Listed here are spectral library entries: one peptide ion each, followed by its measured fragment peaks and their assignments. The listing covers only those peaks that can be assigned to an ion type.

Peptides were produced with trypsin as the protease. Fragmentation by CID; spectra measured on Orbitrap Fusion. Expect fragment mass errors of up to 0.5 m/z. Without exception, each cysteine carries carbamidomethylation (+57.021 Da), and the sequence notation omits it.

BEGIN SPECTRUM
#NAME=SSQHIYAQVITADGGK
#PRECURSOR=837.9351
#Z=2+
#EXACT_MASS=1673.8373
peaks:
261.0 10 [y3],
440.2 30 [b4],
525.3 21 [a5],
548.4 14 [y6],
553.3 43 [b5],
661.3 15 [y7],
699.4 8 [b6-NH3],
707.8 9 [b13++],
716.4 19 [b6],
742.0 11 [y14-H2O++],
759.5 10 [a7],
785.4 7 [y15-H2O++],
787.5 14 [b7],
829.1 16 [prec-H2O++],
888.5 9 [y9],
915.4 7 [b8],
959.6 32 [y10],
960.6 9 [y10 isotope],
1014.6 12 [b9],
1122.6 100 [y11],
1123.7 47 [y11 isotope],
1127.6 9 [b10],
1235.7 17 [y12],
1236.8 7 [y12 isotope],
1372.7 10 [y13],
1414.8 15 [b13],
1415.7 9 [b13 isotope]
END SPECTRUM
Certainty: 99%

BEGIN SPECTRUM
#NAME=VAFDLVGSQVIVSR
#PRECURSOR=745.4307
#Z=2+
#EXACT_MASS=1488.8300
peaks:
361.1 21 [y3],
474.3 22 [y4],
645.3 38 [b6],
701.3 27 [y6],
702.2 37 [b7],
736.7 56 [prec-H2O++],
788.4 20 [y7],
845.5 100 [y8],
846.5 25 [y8 isotope],
944.5 25 [y9],
1016.6 21 [b10]
END SPECTRUM
Certainty: 99%